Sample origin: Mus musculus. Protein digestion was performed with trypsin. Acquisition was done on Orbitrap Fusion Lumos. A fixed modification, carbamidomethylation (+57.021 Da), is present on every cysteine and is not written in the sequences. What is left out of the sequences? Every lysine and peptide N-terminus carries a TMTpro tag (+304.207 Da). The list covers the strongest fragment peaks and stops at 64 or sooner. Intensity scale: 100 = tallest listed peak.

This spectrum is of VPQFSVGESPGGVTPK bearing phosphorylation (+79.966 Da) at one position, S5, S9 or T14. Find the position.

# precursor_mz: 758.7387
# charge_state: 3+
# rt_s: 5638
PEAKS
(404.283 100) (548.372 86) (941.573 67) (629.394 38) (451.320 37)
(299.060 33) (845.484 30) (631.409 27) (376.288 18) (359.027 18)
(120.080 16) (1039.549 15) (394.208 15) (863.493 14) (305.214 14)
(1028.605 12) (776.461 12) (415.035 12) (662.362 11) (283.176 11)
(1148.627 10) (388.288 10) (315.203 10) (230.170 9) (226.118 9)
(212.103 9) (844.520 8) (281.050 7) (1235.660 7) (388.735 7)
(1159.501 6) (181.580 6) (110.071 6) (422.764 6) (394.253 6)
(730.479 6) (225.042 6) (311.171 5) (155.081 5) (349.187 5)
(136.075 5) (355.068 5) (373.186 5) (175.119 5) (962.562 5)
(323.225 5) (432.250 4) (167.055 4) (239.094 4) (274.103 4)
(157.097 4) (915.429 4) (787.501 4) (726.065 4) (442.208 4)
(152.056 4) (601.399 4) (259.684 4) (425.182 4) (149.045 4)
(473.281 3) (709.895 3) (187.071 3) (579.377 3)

The site turns out to be T14: VPQFSVGESPGGVT(ph)PK. The evidence from y7 at 1039.549 and b9 at 1235.660 fits T14 and not S9. Take b5 at 863.493, y7 at 1039.549 and b8 at 1148.627: this evidence fits T14 and not S5.

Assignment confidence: almost certain
Identified fragments:
* 451.320 = y1
* 548.372 = y2
* 1039.549 = y7
* 404.283 = b1
* 629.394 = b3
* 776.461 = b4
* 863.493 = b5
* 962.562 = b6
* 1148.627 = b8
* 1235.660 = b9
* 631.409 = y3-98
* 730.479 = y4-98
* 787.501 = y5-98
* 394.253 = y5-98^2
* 844.520 = y6-98
* 422.764 = y6-98^2
* 941.573 = y7-98
* 1028.605 = y8-98
* 845.484 = b5-18
* 376.288 = a1
* 601.399 = a3
* 155.081 = int. PG
* 157.097 = int. VG
* 187.071 = int. GE
* 212.103 = int. PGG
* 226.118 = int. PQ
* 274.103 = int. GES
* 311.171 = int. PGGV
* 373.186 = int. PQF
* 120.080 = immonium F
* 305.214 = cleaved tag